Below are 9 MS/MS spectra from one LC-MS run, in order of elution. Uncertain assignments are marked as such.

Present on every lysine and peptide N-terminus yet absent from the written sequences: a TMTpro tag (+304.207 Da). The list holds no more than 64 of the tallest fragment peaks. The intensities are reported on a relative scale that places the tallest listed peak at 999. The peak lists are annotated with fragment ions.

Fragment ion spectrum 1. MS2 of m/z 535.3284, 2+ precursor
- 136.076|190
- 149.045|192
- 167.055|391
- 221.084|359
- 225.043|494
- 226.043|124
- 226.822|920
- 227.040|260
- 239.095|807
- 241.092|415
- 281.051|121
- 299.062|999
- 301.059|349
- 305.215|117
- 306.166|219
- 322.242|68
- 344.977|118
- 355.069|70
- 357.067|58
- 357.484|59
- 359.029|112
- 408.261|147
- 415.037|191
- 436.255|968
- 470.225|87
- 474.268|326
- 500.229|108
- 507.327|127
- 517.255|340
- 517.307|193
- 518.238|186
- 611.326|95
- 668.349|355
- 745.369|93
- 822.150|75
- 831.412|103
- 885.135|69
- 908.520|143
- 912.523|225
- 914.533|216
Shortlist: not identified
Precursor neutral mass: 1068.642 Da

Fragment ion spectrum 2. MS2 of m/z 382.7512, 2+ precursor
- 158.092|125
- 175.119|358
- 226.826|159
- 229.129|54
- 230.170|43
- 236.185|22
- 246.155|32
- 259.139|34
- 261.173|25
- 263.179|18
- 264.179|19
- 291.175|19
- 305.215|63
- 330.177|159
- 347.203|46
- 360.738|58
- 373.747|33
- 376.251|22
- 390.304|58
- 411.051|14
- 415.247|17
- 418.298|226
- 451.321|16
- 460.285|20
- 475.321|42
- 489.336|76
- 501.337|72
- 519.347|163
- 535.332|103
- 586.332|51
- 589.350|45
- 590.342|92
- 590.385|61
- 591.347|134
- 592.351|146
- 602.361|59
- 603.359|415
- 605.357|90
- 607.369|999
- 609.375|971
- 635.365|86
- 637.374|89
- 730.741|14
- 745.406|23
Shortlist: unknown
Precursor neutral mass: 763.488 Da

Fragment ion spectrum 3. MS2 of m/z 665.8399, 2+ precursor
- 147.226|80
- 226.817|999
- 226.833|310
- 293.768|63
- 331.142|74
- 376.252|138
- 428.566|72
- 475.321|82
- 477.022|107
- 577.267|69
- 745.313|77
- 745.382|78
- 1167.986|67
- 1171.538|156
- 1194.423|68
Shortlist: not identified
Precursor neutral mass: 1329.665 Da

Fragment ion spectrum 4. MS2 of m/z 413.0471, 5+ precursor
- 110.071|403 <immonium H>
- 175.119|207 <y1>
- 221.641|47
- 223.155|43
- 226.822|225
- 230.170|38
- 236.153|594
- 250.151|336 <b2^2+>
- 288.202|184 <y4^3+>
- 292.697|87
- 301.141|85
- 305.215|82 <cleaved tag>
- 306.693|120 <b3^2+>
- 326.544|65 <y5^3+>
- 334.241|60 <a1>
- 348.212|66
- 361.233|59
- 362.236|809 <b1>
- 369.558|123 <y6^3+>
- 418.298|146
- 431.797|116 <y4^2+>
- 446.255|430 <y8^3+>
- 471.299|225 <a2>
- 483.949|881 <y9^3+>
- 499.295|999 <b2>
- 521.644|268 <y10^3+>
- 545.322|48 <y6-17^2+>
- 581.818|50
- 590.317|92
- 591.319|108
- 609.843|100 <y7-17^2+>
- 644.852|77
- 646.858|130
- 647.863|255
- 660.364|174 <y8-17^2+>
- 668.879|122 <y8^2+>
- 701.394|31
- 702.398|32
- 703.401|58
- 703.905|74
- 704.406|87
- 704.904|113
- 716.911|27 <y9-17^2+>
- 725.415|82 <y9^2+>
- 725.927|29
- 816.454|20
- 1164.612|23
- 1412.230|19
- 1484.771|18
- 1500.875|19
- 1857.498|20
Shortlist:
1. GHILTEEDKVRR (prob. 95%)
Elemental formula: C77[13C]14H155N23[15N]4O26
Mass error: +0.2 ppm
Backbone bonds with an ion: 8 of 11
Protein match: Coproporphyrinogen-III oxidase (hemN, Q6MHT5)
Taxon: Bdellovibrio bacteriovorus
Precursor neutral mass: 2060.199 Da

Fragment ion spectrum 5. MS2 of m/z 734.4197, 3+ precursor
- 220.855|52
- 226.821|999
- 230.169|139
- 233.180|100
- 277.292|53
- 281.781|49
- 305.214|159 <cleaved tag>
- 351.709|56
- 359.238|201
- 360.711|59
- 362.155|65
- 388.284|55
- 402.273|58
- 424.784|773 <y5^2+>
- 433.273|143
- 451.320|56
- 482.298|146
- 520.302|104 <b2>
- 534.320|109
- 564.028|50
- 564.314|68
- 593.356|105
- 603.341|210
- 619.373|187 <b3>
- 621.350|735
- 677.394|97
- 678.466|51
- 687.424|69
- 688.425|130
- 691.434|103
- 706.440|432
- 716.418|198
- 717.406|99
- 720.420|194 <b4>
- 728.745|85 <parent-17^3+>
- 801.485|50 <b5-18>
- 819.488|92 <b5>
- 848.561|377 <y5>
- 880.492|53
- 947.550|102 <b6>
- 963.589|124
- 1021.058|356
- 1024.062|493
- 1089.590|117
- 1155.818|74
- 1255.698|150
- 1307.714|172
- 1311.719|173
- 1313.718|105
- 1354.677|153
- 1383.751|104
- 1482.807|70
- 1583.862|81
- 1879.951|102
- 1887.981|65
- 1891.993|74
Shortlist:
1. SQVTVQYENGIAKR (prob. 75%)
2. something unlisted (prob. 25%)
Precursor neutral mass: 2200.237 Da

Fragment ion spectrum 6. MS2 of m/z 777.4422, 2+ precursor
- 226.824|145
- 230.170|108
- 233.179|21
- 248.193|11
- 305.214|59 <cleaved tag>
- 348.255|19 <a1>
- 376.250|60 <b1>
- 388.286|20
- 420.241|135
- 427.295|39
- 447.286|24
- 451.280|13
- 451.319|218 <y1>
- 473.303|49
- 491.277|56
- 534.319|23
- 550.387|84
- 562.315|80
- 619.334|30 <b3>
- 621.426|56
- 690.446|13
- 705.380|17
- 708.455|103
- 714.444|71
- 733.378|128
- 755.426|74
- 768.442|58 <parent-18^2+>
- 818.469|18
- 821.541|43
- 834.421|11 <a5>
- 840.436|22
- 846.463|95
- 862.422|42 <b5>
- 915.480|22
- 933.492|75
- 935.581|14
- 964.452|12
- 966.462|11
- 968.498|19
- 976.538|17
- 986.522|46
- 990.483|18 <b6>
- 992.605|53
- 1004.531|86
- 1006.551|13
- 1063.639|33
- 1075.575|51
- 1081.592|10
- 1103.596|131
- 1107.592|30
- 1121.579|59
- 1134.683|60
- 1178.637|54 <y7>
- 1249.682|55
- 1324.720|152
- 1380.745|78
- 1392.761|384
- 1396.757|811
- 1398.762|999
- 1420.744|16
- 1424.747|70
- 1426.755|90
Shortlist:
1. ANEENQIK (prob. 45%)
2. something unlisted (prob. 55%)
Precursor neutral mass: 1552.870 Da
Likely also present: DAAGNLSAVK (2+), giving 491.277 = b2, 550.387 = y2, 562.315 = b3, 621.426 = y3, 708.455 = y4, 733.378 = b5, 821.541 = y5, 846.463 = b6, 933.492 = b7, 935.581 = y6, 992.605 = y7, 1004.531 = b8, 1063.639 = y8, 1103.596 = b9, 1134.683 = y9

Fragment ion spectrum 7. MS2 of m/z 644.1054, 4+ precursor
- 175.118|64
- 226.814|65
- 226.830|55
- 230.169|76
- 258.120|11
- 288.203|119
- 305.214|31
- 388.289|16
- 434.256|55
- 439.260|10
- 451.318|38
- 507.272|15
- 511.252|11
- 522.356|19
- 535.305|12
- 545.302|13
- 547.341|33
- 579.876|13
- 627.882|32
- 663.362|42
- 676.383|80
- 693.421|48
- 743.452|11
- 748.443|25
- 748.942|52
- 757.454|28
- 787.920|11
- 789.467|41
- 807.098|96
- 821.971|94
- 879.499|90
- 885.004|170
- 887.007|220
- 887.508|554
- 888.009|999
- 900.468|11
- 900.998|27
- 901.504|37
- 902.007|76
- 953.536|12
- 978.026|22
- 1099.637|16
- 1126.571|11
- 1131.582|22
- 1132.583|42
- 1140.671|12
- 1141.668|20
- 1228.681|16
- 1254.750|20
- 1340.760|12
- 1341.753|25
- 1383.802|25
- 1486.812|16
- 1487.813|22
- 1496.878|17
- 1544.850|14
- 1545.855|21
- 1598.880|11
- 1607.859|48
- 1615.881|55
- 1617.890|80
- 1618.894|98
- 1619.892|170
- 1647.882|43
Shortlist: unknown
Precursor neutral mass: 2572.392 Da

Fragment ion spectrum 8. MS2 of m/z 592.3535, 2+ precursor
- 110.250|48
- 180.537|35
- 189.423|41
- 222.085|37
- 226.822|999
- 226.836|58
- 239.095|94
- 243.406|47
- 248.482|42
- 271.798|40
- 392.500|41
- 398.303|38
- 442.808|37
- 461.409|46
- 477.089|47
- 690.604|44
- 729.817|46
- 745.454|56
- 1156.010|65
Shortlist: not identified
Precursor neutral mass: 1182.692 Da

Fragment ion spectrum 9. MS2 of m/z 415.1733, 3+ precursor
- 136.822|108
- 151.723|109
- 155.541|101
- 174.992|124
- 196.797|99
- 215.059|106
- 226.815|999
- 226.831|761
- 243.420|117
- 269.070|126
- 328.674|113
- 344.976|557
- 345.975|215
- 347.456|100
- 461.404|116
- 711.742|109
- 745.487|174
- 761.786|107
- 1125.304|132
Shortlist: no reliable match
Precursor neutral mass: 1242.498 Da

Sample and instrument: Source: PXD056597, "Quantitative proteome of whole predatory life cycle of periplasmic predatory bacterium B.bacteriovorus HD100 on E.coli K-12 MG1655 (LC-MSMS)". The sample was sourced from Bdellovibrio bacteriovorus HD100. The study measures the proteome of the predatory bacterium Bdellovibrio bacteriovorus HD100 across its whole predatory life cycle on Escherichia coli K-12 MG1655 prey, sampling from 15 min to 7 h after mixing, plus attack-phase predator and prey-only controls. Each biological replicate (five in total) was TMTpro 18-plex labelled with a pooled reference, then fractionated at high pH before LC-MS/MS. Digestion enzyme: trypsin. The mass spectrometer was Orbitrap Fusion Lumos.